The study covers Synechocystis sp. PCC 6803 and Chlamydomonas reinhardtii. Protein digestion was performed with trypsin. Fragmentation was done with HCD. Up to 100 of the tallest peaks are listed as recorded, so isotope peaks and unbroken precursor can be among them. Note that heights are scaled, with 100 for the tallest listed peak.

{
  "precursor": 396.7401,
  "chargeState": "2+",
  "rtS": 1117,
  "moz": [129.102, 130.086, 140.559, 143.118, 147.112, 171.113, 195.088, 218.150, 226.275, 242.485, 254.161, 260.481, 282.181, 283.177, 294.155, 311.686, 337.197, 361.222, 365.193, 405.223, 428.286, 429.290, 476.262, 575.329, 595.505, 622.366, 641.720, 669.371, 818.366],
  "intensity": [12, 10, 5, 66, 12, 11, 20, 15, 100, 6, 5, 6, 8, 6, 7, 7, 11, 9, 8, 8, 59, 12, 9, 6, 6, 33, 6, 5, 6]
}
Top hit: AVGHPIAK (99%)
Modified residues: none; Elemental formula: C36H61N11O9; Intensity explained: 67%; Backbone bonds with an ion: 6 of 7; Order not fixed by the main ion series: P5-I6
Assigned peaks: [(147.112, "y(1) +K"), (218.150, "y(2) +A"), (428.286, "y(4) +PI"), (283.177, "y(5)(2+) +H"), (622.366, "y(6) +G"), (311.686, "y(6)(2+)"), (361.222, "y(7)(2+) +V"), (171.113, "b(2) +AV"), (365.193, "b(4) +GH"), (575.329, "b(6) +PI"), (129.102, "y(1)-18"), (130.086, "y(1)-17"), (143.118, "a(2)"), (337.197, "a(4)"), (195.088, "internal GH"), (282.181, "internal PIA"), (294.155, "internal VGH"), (405.223, "internal GHPI"), (429.290, "y(4) M+1")]